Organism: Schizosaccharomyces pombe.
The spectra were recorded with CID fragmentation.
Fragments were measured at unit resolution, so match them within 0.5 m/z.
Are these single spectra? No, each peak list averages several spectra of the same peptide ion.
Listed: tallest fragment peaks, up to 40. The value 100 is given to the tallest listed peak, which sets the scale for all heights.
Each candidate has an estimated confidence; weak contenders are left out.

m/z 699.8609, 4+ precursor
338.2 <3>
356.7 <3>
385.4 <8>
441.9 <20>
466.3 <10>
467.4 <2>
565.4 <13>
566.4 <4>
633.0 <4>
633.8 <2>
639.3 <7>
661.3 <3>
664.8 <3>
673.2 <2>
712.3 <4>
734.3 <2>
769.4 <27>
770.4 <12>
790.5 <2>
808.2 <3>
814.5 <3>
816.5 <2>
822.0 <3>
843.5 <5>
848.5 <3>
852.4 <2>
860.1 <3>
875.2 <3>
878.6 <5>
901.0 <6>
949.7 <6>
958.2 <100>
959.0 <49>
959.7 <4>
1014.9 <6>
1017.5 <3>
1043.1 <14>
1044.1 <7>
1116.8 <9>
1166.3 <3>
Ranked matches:
#1 YGLNISRQSFREYANDIGFVKYR	very strong
Modifications: none
Chemical formula: C127H190N36O36
Theoretical neutral mass: 2795.4143 Da
Intensity explained: 63%
Bond coverage: 7 of 22
From protein: Small ribosomal subunit protein uS14 (rps29, O74329)
Position in protein: 34-56
Explained peaks:
338.2 <3> y2
356.7 <3> y5(2+)
385.4 <8> y6(2+)
441.9 <20> y7(2+) or b11(3+)
466.3 <10> y3
467.4 <2> y3 13C
565.4 <13> y4
566.4 <4> y4 13C
633.0 <4> ?
633.8 <2> ?
639.3 <7> ?
661.3 <3> ?
664.8 <3> ?
673.2 <2> ?
712.3 <4> y5
734.3 <2> ?
769.4 <27> y6
770.4 <12> y6 13C
790.5 <2> ?
808.2 <3> ?
814.5 <3> ?
816.5 <2> ?
822.0 <3> ?
843.5 <5> b14(2+)
848.5 <3> ?
852.4 <2> ?
860.1 <3> ?
875.2 <3> ?
878.6 <5> ?
901.0 <6> ?
949.7 <6> ?
958.2 <100> b16(2+)
959.0 <49> ?
959.7 <4> ?
1014.9 <6> ?
1017.5 <3> ?
1043.1 <14> b18(2+)
1044.1 <7> ?
1116.8 <9> b19(2+)
1166.3 <3> ?